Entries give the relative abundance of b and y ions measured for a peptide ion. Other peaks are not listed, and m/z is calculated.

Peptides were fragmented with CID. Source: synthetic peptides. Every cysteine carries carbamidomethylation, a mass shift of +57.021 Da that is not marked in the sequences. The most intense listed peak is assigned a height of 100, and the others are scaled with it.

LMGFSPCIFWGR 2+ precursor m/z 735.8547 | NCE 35
232.140 5 y2
245.132 7 b2
302.153 6 b3
418.220 14 y3
449.222 10 b4
468.231 17 y7^2
511.747 13 y8^2
536.254 16 b5
565.288 28 y4
585.282 3 y9^2
613.792 12 y10^2
633.307 4 b6
678.372 14 y5
679.313 22 y11^2
793.337 4 b7
838.403 5 y6
906.421 17 b8
935.456 100 y7
1022.488 64 y8
1053.490 14 b9
1169.556 6 y9
1226.578 43 y10
1239.569 8 b10
1296.590 5 b11
1357.618 2 y11

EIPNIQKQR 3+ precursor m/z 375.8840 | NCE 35
152.092 1 y2^2
175.119 1 y1
216.140 1 y3^2
243.134 3 b2
280.169 1 y4^2
303.178 1 y2
336.711 2 y5^2
340.187 1 b3
393.733 14 y6^2
412.237 1 b7^2
431.272 1 y3
442.259 100 y7^2
454.230 1 b4
476.267 1 b8^2
559.331 1 y4
567.314 1 b5
672.415 1 y5
695.372 1 b6
786.458 1 y6
823.467 1 b7

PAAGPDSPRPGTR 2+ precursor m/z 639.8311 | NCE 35
240.134 7 b3
276.167 1 y2
297.156 8 b4
333.188 1 y3
342.201 3 y6^2
385.717 62 y7^2
394.208 4 b5
430.241 49 y4
443.230 1 y8^2
473.741 1 b10^2
491.757 8 y9^2
502.251 1 b11^2
509.235 79 b6
520.268 12 y10^2
555.786 24 y11^2
586.342 3 y5
591.305 16 y12^2
596.267 14 b7
683.395 7 y6
693.320 1 b8
770.427 100 y7
849.421 34 b9
885.454 1 y8
946.474 1 b10
982.506 1 y9
1003.496 1 b11
1039.528 1 y10
1104.543 6 b12
1110.565 1 y11
1181.602 1 y12

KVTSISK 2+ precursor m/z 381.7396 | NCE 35
147.113 13 y1
228.171 5 b2
234.145 10 y2
265.171 2 b5^2
268.158 4 y5^2
308.687 4 b6^2
329.218 5 b3
347.229 5 y3
416.250 4 b4
434.261 8 y4
529.334 9 b5
535.309 96 y5
616.366 16 b6
634.377 100 y6

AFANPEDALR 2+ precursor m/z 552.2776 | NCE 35
175.119 3 y1
219.113 21 b2
288.203 4 y2
290.150 12 b3
302.158 1 y5^2
350.685 15 y6^2
359.240 13 y3
404.193 28 b4
407.706 8 y7^2
443.225 8 y8^2
474.267 4 y4
501.246 1 b5
516.759 6 y9^2
603.310 4 y5
630.288 1 b6
700.362 100 y6
745.315 2 b7
814.405 30 y7
816.352 2 b8
885.442 42 y8
929.436 3 b9
1032.511 1 y9

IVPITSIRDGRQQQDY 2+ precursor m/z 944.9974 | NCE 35
297.108 1 y2
310.213 1 b3
423.297 1 b4
425.167 1 y3
505.220 1 y8^2
524.344 1 b5
553.225 1 y4
583.271 1 y9^2
604.859 1 b11^2
611.376 1 b6
639.813 1 y10^2
668.888 3 b12^2
681.284 1 y5
683.329 2 y11^2
724.460 1 b7
732.918 2 b13^2
733.853 1 y12^2
790.395 1 y13^2
796.947 5 b14^2
837.385 1 y6
838.921 18 y14^2
854.460 100 b15^2
880.561 13 b8
888.455 1 y15^2
894.406 65 y7
995.588 67 b9
1009.433 12 y8
1052.610 1 b10
1165.534 1 y9
1208.711 1 b11
1336.770 1 b12
1464.828 1 b13
1466.698 1 y12
1579.782 1 y13
1592.887 1 b14
1676.835 1 y14
1707.914 1 b15

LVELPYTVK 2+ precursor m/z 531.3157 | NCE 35
213.160 24 b2
246.181 1 y2
304.176 2 y5^2
342.202 10 b3
347.229 1 y3
425.239 2 y7^2
455.286 13 b4
474.774 2 y8^2
510.292 1 y4
552.339 1 b5
607.345 27 y5
715.403 1 b6
720.429 18 y6
816.450 1 b7
849.472 100 y7
915.519 1 b8
948.540 2 y8

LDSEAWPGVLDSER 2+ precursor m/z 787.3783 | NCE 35
229.118 1 b2
304.162 1 y2
316.150 1 b3
388.201 1 y7^2
391.194 2 y3
436.727 1 y8^2
445.193 1 b4
506.221 3 y4
516.230 4 b5
529.767 1 y9^2
565.285 1 y10^2
619.305 11 y5
629.807 1 y11^2
673.323 3 y12^2
702.309 42 b6
718.373 1 y6
730.836 1 y13^2
775.394 4 y7
799.362 1 b7
856.384 1 b8
872.447 100 y8
955.452 7 b9
1058.526 19 y9
1068.536 2 b10
1129.564 5 y10
1183.563 1 b11
1258.606 1 y11
1270.595 1 b12
1345.638 1 y12
1399.638 1 b13
1460.665 1 y13

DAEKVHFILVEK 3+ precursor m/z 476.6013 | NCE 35
138.581 1 y2^2
147.113 4 y1
187.071 14 b2
188.116 1 y3^2
272.142 1 b5^2
276.155 5 y2
301.200 1 y5^2
316.114 5 b3
340.672 16 b6^2
374.734 25 y6^2
375.224 25 y3
414.206 25 b7^2
443.263 9 y7^2
444.209 3 b4
470.748 92 b8^2
488.308 37 y4
492.797 13 y8^2
527.290 12 b9^2
543.277 6 b5
556.845 30 y9^2
576.824 16 b10^2
601.392 38 y5
621.366 100 y10^2
641.346 17 b11^2
656.885 14 y11^2
680.336 30 b6
748.460 31 y6
827.405 4 b7
885.519 3 y7
940.489 3 b8
984.588 1 y8
1053.573 1 b9
1152.641 1 b10

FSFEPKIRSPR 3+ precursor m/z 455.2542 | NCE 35
175.119 14 y1
180.106 1 y3^2
235.108 14 b2
258.156 2 y4^2
272.172 5 y2
314.698 2 y5^2
359.204 7 y3
425.229 10 b7^2
427.272 43 y7^2
491.793 15 y8^2
503.279 4 b8^2
511.219 8 b4
515.305 4 y4
546.795 6 b9^2
565.327 100 y9^2
595.322 4 b10^2
608.271 2 b5
608.844 47 y10^2
628.389 2 y5
736.366 2 b6
849.451 1 b7
853.537 1 y7

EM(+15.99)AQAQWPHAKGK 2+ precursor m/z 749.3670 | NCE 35
332.229 12 y3
348.122 5 b3
403.266 17 y4
412.232 2 y7^2
476.181 6 b4
476.262 6 y8^2
540.325 11 y5
547.218 13 b5
548.237 5 b9^2
611.328 10 y11^2
637.378 100 y6
647.803 16 b11^2
675.277 12 b6
823.457 40 y7
861.356 12 b7
951.516 12 y8
958.409 3 b8
1022.553 17 y9
1095.468 7 b9
1150.612 6 y10
1166.505 4 b10
1221.649 7 y11
1294.600 11 b11
1351.621 7 b12